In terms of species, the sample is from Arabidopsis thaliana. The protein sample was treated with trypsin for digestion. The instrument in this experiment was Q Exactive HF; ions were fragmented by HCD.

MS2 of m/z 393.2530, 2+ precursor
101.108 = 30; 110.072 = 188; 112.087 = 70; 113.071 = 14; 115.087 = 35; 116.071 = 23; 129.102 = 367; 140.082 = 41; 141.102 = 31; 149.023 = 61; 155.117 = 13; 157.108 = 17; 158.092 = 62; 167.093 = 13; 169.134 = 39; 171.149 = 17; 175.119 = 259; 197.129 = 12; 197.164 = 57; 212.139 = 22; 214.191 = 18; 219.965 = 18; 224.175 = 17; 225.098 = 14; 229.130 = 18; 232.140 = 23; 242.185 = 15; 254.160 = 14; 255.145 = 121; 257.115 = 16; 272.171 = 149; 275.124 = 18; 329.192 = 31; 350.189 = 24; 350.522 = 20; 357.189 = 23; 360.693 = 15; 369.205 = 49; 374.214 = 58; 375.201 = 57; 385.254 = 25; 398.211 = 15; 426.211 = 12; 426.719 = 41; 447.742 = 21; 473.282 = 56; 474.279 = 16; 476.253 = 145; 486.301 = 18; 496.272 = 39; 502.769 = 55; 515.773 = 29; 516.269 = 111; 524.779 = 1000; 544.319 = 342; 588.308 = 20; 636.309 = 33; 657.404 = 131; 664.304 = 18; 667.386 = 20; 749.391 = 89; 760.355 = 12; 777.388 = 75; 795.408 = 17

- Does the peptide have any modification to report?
  The answer is no.

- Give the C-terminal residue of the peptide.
  Arginine (R)

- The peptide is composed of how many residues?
  It has 8 residues.

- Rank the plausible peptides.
  KIAVGAAR (prob. 0.99)

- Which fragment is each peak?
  [(101.108, "a1+"), (112.087, "imm R-NH3"), (157.108, "y1-H2O+"), (158.092, "y1-NH3+"), (175.119, "y1+"), (214.191, "a2+"), (224.175, "b2-H2O+"), (229.130, "y2-NH3+"), (242.185, "b2+"), (357.189, "y4-NH3+"), (374.214, "y4+"), (473.282, "y5+"), (544.319, "y6+"), (657.404, "y7+")]

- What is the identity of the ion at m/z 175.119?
  Ion y1+ is the peak at m/z 175.119: the last residue (R), charge 1+.